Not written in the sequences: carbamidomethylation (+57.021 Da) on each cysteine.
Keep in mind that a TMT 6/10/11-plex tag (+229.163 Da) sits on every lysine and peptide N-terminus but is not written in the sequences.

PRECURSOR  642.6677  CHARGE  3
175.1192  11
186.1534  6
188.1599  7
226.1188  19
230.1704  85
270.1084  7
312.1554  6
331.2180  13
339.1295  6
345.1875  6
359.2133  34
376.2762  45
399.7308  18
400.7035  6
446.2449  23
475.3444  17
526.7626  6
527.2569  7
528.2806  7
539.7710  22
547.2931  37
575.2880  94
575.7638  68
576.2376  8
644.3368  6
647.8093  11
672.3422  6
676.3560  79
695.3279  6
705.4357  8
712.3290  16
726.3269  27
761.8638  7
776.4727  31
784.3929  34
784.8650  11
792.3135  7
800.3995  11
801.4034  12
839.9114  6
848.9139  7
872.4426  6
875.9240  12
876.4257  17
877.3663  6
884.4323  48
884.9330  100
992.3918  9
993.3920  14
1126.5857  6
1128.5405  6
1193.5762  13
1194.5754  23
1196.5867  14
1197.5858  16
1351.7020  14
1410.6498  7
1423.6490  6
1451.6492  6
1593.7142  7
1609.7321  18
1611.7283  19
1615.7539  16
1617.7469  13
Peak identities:
230.1704 cleaved tag
331.2180 a1
359.2133 b1
376.2762 y1
446.2449 b2
475.3444 y2
528.2806 y8++
547.2931 a3
575.2880 b3
576.2376 internal PQAAAD[Cation:Na]
672.3422 b4
676.3560 y11++
705.4357 y4
776.4727 y5
784.3929 y13++
800.3995 b5
1126.5857 y9
1351.7020 y11
1423.6490 a12
1451.6492 b12
Interpretation: ESEPQAAADATEVK with a sodium ion in place of a proton (+21.982 Da); the site is not settled
Confidence: good, 90%

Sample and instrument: Sample origin: Mus musculus. The digesting enzyme was trypsin. Instrument for these spectra: Orbitrap Fusion Lumos.